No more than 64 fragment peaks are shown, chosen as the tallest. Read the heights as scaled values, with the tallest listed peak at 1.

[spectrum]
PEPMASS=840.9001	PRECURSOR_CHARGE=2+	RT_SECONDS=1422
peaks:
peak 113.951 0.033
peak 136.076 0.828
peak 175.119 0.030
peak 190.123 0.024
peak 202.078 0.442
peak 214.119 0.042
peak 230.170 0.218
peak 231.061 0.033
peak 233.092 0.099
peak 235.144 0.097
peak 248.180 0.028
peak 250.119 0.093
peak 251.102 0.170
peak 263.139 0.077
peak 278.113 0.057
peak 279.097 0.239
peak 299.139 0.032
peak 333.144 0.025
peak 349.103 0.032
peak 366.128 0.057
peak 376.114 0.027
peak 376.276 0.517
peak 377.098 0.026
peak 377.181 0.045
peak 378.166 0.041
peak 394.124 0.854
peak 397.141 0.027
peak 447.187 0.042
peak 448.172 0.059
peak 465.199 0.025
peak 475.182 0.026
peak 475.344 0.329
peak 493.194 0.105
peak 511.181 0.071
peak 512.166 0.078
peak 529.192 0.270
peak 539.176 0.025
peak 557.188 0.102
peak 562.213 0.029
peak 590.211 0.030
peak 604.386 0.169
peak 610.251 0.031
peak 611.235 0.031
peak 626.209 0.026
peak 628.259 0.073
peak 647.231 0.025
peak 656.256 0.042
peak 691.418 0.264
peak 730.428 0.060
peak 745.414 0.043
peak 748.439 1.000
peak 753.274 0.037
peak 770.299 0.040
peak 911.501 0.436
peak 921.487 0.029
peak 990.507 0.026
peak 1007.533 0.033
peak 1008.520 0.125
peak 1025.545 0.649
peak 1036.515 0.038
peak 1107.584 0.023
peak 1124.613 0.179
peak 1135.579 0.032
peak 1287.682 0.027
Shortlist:
#1 YDDYVNYGSEVK[+229.1629] (prob. 99%)
Mods: a TMT 6/10/11-plex tag on K12
Calculated mass: 1679.7882 Da
Precursor error: -1.5 ppm
Share of listed intensity explained: 84%
Source protein: Ribosome-binding ATPase YchF (ychF, A0A1N7JPD5)
Residues: 324-335
Observed mass: 1679.786 Da
Peak assignments:
376.276,y1
475.344,y2
604.386,y3
691.418,y4
748.439,y5
911.501,y6
1025.545,y7
1124.613,y8
1287.682,y9
279.097,b2
394.124,b3
557.188,b4
656.256,b5
770.299,b6
730.428,y5-H2O
1007.533,y7-H2O
1008.520,y7-NH3
1107.584,y8-NH3
376.114,b3-H2O
539.176,b4-H2O
753.274,b6-NH3
251.102,a2
366.128,a3
529.192,a4
628.259,a5
214.119,int(VN)
231.061,int(DD)
235.144,int(YV-CO)
250.119,int(NY-CO)
263.139,int(YV)
278.113,int(NY)
377.181,int(YVN)
378.166,int(DYV)
493.194,int(DDYV)
136.076,immonium Y
230.170,cleaved tag

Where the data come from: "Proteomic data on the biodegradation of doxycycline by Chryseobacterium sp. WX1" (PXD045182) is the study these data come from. Sample organism: Chryseobacterium sp. P567. Experimental condition: strain: WX1; material: cells; time: 24 h; medium: doxycycline degradation medium. Proteolytic enzyme: trypsin. The peptide ions were fragmented by HCD; the mass spectrometer was Orbitrap Exploris 480.